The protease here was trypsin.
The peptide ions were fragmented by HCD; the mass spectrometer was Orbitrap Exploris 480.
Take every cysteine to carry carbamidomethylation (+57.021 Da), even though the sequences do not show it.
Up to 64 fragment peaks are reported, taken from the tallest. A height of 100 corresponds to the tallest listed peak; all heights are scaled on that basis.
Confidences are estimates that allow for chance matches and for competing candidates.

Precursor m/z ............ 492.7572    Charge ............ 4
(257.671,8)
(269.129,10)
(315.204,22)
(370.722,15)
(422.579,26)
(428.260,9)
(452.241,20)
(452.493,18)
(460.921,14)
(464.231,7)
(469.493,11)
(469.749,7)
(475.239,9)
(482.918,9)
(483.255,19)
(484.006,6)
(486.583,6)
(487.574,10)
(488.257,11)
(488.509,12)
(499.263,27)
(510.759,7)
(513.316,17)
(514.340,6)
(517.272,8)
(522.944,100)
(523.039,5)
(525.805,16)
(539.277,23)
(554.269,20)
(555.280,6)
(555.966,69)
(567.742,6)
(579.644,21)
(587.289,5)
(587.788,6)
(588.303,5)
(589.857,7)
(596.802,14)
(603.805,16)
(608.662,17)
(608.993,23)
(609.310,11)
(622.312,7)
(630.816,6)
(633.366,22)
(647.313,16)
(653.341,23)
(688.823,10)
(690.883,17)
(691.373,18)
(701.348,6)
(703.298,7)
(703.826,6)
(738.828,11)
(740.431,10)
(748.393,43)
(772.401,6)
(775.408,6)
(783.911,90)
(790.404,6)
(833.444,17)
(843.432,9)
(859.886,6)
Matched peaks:
- 422.579: y10^3
- 460.921: y11^3
- 488.257: precursor-18^4
- 488.509: precursor-18^4 isotope
- 499.263: y12^3
- 522.944: y13^3
- 525.805: y8^2
- 555.966: y14^3
- 579.644: y15^3
- 589.857: y9^2
- 608.662: y16^3
- 608.993: y16^3 isotope
- 633.366: y10^2
- 690.883: y11^2
- 748.393: y12^2
- 775.408: y13-17^2
- 783.911: y13^2
- 833.444: y14^2
Potential peptides:
1. GSSAVADDSKLRPVIHCR	0.99
Modifications: only the fixed ones | Calculated monoisotopic mass: 1967.0007 Da | Error: -0.5 ppm | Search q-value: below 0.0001 | Measured neutral mass: 1967.000 Da | Order taken from the database: G1-S2, L11-R18